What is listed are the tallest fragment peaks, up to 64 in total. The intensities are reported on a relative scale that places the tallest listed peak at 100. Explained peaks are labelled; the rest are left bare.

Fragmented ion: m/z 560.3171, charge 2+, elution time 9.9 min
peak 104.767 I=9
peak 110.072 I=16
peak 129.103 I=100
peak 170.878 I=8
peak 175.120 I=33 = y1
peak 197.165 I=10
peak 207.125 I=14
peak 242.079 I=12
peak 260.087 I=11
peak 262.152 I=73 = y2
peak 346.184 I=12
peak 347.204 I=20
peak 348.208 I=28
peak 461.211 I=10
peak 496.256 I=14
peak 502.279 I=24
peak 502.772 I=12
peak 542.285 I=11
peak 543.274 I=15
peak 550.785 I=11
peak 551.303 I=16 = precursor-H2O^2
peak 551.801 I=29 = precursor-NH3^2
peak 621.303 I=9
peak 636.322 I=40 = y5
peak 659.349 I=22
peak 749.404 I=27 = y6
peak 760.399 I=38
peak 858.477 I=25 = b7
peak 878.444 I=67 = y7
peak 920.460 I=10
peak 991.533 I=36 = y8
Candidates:
* KLEIMKDSR (0.99)
Mass error: +7.0 ppm; Intensity explained: 45%; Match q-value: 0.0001; Organism: Acididesulfobacillus acetoxydans; Measured neutral mass: 1118.620 Da

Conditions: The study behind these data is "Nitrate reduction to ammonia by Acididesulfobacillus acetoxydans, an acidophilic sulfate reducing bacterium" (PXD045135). The sample originates from Acididesulfobacillus acetoxydans. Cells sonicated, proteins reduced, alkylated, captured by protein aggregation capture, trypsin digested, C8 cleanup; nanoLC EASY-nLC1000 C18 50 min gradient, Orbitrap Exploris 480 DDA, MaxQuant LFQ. Sample conditions: strain: DSM 29876; material: cells; medium: anoxic basal medium with glycerol and yeast extract; time: mid-exponential phase; treatment: sulfate as electron acceptor (20 mM sulfate). The peptides come from proteins digested with trypsin. Fragmentation was carried out by HCD, with Orbitrap Exploris 480 as the instrument.